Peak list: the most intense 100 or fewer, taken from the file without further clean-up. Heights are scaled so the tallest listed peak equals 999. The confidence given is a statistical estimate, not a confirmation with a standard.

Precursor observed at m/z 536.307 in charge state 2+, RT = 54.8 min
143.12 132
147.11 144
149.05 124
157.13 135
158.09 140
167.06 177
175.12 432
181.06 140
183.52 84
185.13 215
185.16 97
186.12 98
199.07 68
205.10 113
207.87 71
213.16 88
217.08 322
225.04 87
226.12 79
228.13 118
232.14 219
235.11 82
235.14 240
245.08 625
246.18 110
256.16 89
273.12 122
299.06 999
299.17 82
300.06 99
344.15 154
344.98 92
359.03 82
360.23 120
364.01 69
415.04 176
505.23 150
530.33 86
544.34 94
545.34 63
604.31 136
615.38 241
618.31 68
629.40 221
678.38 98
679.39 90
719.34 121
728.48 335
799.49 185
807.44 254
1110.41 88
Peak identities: 147.11 is y1, 246.18 is y2, 360.23 is y3, 544.34 is y5, 615.38 is y6, 728.48 is y7, 245.08 is b2, 344.15 is b3, 217.08 is a2, 299.17 is internal AIN
Peptide call: DEVLAAINVK [99%]
PTMs: none; Theoretical neutral mass: 1070.5972 Da; Bonds covered: 7 of 9; Measured neutral mass: 1070.599 Da

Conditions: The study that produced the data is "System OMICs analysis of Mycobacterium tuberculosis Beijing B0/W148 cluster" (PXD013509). The origin of the sample is Mycobacterium tuberculosis. Recorded for this sample: material: cells; medium: Middlebrook 7H9 with OADC; extract: whole-cell lysate, in-gel trypsin digest. Peptides were generated by digestion with trypsin. Which instrument? Q Exactive.